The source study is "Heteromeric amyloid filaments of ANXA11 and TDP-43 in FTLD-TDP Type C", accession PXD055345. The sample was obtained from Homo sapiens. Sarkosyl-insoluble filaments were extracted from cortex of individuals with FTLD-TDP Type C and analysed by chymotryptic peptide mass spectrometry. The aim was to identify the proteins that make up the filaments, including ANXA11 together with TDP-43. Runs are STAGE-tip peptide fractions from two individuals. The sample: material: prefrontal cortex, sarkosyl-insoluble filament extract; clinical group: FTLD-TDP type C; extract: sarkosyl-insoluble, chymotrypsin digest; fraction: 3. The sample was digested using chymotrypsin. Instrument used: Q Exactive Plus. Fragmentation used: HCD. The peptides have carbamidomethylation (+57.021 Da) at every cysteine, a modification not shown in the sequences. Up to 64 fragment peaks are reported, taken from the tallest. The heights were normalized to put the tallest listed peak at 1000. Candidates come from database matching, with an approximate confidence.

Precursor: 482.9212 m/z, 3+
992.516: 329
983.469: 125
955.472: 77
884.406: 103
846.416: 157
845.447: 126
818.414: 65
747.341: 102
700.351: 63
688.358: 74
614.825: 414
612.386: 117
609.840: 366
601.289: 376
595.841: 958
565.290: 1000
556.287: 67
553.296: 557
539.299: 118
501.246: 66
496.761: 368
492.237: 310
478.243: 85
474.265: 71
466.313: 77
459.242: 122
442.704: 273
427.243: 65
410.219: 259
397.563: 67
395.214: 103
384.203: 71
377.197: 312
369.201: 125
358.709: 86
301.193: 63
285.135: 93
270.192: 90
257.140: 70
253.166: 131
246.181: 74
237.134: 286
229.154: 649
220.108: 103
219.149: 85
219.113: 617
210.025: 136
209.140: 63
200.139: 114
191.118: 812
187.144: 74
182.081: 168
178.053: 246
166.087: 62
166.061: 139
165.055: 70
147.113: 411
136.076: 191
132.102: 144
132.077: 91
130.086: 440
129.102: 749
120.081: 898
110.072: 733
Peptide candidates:
1. AFVHFEDRGAAVK	99%
Mods: none; Precursor error: +0.2 ppm; Matched intensity: 62%; Species: Homo sapiens; Specificity: one end was not made by the enzyme
Peak assignments: 110.07 immonium H; 120.08 immonium F; 129.10 y1-H2O; 130.09 y1-NH3; 147.11 y1; 191.12 a2; 209.14 int VH-CO; 219.11 b2; 229.15 y2-NH3; 237.13 int VH; 246.18 y2; 257.14 int HF-CO; 285.14 int HF; 301.19 y6²⁺; 358.71 y7²⁺; 377.20 y10³⁺; 384.20 int FVH; 410.22 y11³⁺; 459.24 y12³⁺; 496.76 y9²⁺; 556.29 y10-H2O²⁺; 565.29 y10²⁺; 601.29 b11²⁺; 614.83 y11²⁺; 688.36 y12²⁺; 845.45 y8; 992.52 y9